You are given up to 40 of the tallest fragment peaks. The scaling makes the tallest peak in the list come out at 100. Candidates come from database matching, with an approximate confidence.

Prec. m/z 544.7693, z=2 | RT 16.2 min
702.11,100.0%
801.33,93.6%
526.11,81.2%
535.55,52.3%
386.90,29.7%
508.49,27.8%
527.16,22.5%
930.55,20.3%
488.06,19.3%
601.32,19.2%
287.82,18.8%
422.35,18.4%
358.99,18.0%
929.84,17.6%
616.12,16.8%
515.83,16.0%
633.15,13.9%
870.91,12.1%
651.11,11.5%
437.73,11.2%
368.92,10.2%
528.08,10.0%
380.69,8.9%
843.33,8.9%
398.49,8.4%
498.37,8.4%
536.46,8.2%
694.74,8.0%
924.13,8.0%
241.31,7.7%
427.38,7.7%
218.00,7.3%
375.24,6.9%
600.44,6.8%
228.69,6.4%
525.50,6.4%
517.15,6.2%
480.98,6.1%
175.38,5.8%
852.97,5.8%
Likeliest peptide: TGEVTYGYAK (0.99)
Explained intensity: 52%
Bond coverage: 5 of 9
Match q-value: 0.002
Species: Trichococcus patagoniensis
Stretches of unproven order: T1-E3, G7-Y8, A9-K10
Peak assignments: 218.00 = y2, 287.82 = b3, 358.99 = a4, 368.92 = b4-H2O, 386.90 = b4, 488.06 = b5, 535.55 = precursor-H2O++, 601.32 = y5, 633.15 = b6-H2O, 651.11 = b6, 702.11 = y6, 801.33 = y7, 924.13 = b9-H2O

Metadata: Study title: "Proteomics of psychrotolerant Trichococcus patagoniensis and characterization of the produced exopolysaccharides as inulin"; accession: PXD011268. The sample derives from Trichococcus patagoniensis. Conditions of this sample: strain: DSM 18806T; material: cells; treatment: growth at 0 °C; extract: French press lysate, in-gel tryptic digest; fraction: gel slice a. Proteolytic enzyme: trypsin. Mass spectrometer: LTQ Orbitrap. Fragmentation method: CID. The fragment scans are low resolution (about ±0.5 m/z).